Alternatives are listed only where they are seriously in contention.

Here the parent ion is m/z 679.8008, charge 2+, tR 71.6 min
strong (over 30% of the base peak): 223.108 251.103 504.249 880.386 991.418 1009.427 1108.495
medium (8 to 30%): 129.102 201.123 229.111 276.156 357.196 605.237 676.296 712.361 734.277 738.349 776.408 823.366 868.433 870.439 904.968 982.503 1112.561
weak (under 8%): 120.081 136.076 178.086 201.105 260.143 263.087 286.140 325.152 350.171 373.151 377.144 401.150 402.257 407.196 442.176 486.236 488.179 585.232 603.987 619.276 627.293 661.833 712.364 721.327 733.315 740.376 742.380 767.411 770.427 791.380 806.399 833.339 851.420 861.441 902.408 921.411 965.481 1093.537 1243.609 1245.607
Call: SYVEGFGDPMKE
Estimated probability: 99%
Mods: none; Chemical formula: C60H87N13O21S; Precursor mass error: +0.8 ppm; Matched intensity: 68%; Termini: one end was not made by the enzyme; Stretches of unproven order: S1-Y2, K11-E12
Matched peaks: 276.156 (y2+ +KE), 407.196 (y3+ +M), 504.249 (y4+ +P), 619.276 (y5+ +D), 676.296 (y6+ +G), 823.366 (y7+ +F), 880.386 (y8+ +G), 1009.427 (y9+ +E), 1108.495 (y10+ +V), 251.103 (b2+ +SY), 350.171 (b3+ +V), 486.236 (y4-H2O+), 991.418 (y9-H2O+), 223.108 (a2+), 260.143 (internal-MK), 286.140 (internal-VEG), 357.196 (internal-PMK), 377.144 (internal-GFGD), 401.150 (internal-GDPM), 120.081 (immonium F), 136.076 (immonium Y)

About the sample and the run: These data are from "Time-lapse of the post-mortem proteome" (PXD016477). The sample was taken from Mus musculus. This study follows the proteome of the mouse mandible (dentary) through post-mortem time to see which cellular pathways persist or change after death. Dentaries from adult male mice kept at 21 °C after death were collected at 1, 3, 6, 24, 96, 168 and 720 h post-mortem, with three or four dentaries per time point, and compared by label-free spectral counting. The sample: strain: CBB6F1; material: mandible (dentary); genotype: wild type; treatment: post-mortem at 21 °C; time: 24 h post-mortem. The proteins had been digested by trypsin. MS instrument: Q Exactive.